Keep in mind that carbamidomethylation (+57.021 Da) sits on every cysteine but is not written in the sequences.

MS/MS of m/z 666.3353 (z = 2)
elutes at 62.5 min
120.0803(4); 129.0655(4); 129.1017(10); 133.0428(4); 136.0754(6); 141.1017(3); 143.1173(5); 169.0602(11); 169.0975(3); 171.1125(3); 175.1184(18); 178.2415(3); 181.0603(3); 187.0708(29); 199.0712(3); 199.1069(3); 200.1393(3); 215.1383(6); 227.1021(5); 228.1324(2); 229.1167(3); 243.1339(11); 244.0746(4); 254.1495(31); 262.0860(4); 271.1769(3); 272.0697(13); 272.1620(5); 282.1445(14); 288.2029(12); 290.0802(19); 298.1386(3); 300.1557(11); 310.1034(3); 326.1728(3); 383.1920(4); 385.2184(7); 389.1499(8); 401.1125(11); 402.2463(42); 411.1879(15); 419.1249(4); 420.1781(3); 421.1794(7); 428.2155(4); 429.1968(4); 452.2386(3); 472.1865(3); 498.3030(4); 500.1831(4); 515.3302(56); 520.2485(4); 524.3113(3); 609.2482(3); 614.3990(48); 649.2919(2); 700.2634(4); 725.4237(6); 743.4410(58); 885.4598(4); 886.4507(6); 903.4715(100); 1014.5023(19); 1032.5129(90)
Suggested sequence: EGIECEVINLR
Match probability: 0.99
Modifications: only the fixed ones
Precursor neutral mass: 1330.656 Da
Order not fixed by the main ion series: E1-G2
Marked peaks: {"y_7": 903.4715, "y_8": 1032.5129, "y_6": 743.4410, "y_4": 515.3302, "y_5": 614.3990, "y_3": 402.2463, "b_2": 187.0708, "internal EC": 290.0802, "y_8-H2O": 1014.5023, "y_1": 175.1184, "b_4-H2O": 411.1879, "b_3-H2O": 282.1445, "internal EC-H2O": 272.0697, "y_2": 288.2029, "internal ECE-H2O": 401.1125, "b_2-H2O": 169.0602, "b_3": 300.1557, "internal IE": 243.1339, "internal CEV": 389.1499, "y_3-NH3": 385.2184, "y_6-H2O": 725.4237, "y_7-NH3": 886.4507, "internal IE-CO": 215.1383, "internal GI-CO": 143.1173, "a_3": 272.1620, "imm. C(cam)": 133.0428, "internal ECE": 419.1249, "internal EC-CO": 262.0860, "y_7-H2O": 885.4598, "b_6-H2O": 700.2634, "b_4": 429.1968, "y_4-NH3": 498.3030, "y_7++": 452.2386, "internal EV": 229.1167, "internal GI": 171.1125, "y_2-NH3": 271.1769, "internal IN-CO": 200.1393, "internal IN": 228.1324}

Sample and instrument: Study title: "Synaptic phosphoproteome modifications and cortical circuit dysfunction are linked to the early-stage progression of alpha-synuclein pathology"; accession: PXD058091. The analysed material came from Mus musculus. The sample: strain: C57; material: sensorimotor cortex homogenate; treatment: alpha-synuclein preformed fibrils; time: 3 months post-injection; extract: phosphopeptide enrichment (PolyMAC). Proteins were digested with trypsin. The instrument in this experiment was Orbitrap Fusion Lumos; ions were fragmented by HCD.